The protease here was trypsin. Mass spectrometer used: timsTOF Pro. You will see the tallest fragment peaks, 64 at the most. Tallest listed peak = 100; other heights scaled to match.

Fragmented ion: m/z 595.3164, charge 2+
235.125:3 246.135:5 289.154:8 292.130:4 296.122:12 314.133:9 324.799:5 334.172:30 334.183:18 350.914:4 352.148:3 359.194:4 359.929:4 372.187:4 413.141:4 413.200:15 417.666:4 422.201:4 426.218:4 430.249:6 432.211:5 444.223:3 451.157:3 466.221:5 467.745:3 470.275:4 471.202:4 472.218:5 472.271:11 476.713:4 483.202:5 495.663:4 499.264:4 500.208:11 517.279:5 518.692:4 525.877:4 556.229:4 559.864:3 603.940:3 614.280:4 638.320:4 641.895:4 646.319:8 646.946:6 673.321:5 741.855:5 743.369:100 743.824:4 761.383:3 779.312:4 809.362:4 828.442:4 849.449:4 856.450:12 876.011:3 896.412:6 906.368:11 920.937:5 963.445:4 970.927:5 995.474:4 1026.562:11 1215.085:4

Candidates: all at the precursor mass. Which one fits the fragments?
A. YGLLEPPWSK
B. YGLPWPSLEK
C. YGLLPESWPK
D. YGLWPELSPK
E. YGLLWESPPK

Answer: C, YGLLPESWPK.

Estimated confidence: very high
Explained peaks: 296.122 (int(PES-H2O)), 314.133 (int(PES)), 334.172 (b3), 372.187 (y6²⁺), 430.249 (y3), 499.264 (y4-H2O), 517.279 (y4), 646.319 (y5), 743.369 (y6), 856.450 (y7), 1026.562 (y9)